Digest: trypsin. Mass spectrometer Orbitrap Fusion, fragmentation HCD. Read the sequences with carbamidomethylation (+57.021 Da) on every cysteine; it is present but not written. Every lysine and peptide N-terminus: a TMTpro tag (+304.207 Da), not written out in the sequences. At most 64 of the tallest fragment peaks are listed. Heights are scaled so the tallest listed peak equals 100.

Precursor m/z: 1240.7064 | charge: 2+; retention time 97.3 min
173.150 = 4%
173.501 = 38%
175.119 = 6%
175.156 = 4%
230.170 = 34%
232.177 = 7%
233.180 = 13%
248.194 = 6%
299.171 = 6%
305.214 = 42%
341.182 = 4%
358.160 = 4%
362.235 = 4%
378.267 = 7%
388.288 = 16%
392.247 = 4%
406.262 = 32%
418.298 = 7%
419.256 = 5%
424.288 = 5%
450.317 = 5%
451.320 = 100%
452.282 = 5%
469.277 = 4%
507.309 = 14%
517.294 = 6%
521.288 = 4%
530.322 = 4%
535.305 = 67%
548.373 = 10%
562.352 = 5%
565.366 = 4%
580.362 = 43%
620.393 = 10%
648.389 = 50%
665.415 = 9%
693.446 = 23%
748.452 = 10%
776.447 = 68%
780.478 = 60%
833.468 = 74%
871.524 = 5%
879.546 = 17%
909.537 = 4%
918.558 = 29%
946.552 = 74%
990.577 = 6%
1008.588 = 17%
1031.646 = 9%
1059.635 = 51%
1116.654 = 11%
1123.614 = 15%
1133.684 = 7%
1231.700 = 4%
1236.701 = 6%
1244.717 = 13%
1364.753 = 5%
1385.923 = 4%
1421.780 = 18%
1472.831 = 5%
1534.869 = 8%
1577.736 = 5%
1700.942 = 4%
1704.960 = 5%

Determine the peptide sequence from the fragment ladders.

The neutral mass of the precursor (m/z 1240.7064, 2+) is 2479.398 Da.

y ladder, read from the C-terminal end, beginning with water plus a proton (19.018):
y1 451.320: +432.302 = K(+304.21)
y2 580.362: +129.042 = E
y3 693.446: +113.084 = L/I
y4 780.478: +87.032 = S
y5 879.546: +99.068 = V
y6 1008.588: +129.042 = E
y7 1123.614: +115.026 = D
y8 1236.701: +113.087 = L/I
y9 1364.753: +128.052 = Q
y10 1421.780: +57.027 = G
y11 1534.869: +113.089 = L/I
y13 1704.960: +170.091 = tentatively A + V, or G + L/I, order unknown
Interval from the last y ion to the full peptide (MH+): 775.45 = an unresolved gap

b series from the N-terminal end, starting value H+ (1.007):
b1 406.262: +405.255 = T with the terminal +304.21
b2 535.305: +129.043 = E
b3 648.389: +113.084 = L/I
b4 776.447: +128.058 = Q
b5 833.468: +57.021 = G
b6 946.552: +113.084 = L/I
b7 1059.635: +113.083 = L/I
b8 1116.654: +57.019 = G
b9 1244.717: +128.063 = Q
b11 1472.831: +228.114 = tentatively D + L/I, or E + V, order unknown
b13 1700.942: +228.111 = tentatively D + L/I, or E + V, or M + P, order unknown

It matches TELQGLIGQLDEVSLEK, which is 2479.403 Da by calculation. Caveat: nothing in these steps tells L from I.

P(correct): 0.99
Peak assignments: 299.171 (LQG internal), 305.214 (intact tag), 358.160 (LDE internal), 378.267 (a1+), 406.262 (b1+), 451.320 (y1+), 507.309 (a2+), 517.294 (b2-H2O+), 535.305 (b2+), 562.352 (y2-H2O+), 580.362 (y2+), 620.393 (a3+), 648.389 (b3+), 693.446 (y3+), 748.452 (a4+), 776.447 (b4+), 780.478 (y4+), 833.468 (b5+), 879.546 (y5+), 918.558 (a6+), 946.552 (b6+), 990.577 (y6-H2O+), 1008.588 (y6+), 1031.646 (a7+), 1059.635 (b7+), 1116.654 (b8+), 1123.614 (y7+), 1231.700 (prec-H2O++), 1236.701 (y8+), 1244.717 (b9+), 1364.753 (y9+), 1421.780 (y10+), 1472.831 (b11+), 1534.869 (y11+), 1700.942 (b13+), 1704.960 (y13+)